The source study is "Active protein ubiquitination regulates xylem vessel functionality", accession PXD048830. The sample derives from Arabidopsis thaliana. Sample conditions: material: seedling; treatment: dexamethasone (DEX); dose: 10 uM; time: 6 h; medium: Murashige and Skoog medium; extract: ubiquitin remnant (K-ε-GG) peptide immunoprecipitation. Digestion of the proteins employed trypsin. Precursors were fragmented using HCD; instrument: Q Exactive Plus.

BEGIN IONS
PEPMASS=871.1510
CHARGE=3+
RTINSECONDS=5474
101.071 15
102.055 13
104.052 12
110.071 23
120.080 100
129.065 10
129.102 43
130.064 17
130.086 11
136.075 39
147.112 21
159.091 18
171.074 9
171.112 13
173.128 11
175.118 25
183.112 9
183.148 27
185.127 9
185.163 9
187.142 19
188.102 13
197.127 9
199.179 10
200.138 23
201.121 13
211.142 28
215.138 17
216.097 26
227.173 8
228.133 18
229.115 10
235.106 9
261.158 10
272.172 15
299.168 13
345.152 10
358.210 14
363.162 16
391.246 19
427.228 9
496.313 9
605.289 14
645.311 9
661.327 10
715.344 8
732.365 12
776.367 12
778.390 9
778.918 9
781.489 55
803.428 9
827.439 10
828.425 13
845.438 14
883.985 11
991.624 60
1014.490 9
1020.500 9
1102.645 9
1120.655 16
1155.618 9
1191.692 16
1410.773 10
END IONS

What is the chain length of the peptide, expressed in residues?
23 residues.

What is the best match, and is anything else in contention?
#1 NTFANLALPLFSMAEPLPPK(gg)VVK | 99%

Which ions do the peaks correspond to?
102.055 -> imm E | 104.052 -> imm M | 120.080 -> imm F | 129.102 -> y1-H2O | 130.086 -> y1-NH3 | 147.112 -> y1 | 173.128 -> y3 2+ | 183.148 -> int(LP-CO) | 185.127 -> int(LA) | 188.102 -> a2 | 200.138 -> int(NL-CO) | 211.142 -> int(LP) | 216.097 -> b2 | 228.133 -> int(NL) | 235.106 -> int(FS) | 261.158 -> int(LF) | 299.168 -> int(ANL) | 345.152 -> b3-H2O | 358.210 -> int(PLF) | 363.162 -> b3 | 391.246 -> y6 2+ | 496.313 -> y8 2+ | 661.327 -> b6 | 715.344 -> b7-NH3 | 732.365 -> b7 | 778.918 -> y13 2+ | 781.489 -> y6 | 827.439 -> b8-H2O | 828.425 -> b8-NH3 | 845.438 -> b8 | 883.985 -> y15 2+ | 991.624 -> y8 | 1102.645 -> y9-H2O | 1120.655 -> y9 | 1191.692 -> y10

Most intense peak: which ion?
m/z 120.080 is imm F: the immonium ion of phenylalanine.

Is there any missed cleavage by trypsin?
None present.

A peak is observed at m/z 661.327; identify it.
The ion observed at m/z 661.327 is b6. It represents the first 6 residues (NTFANL), charge 1+.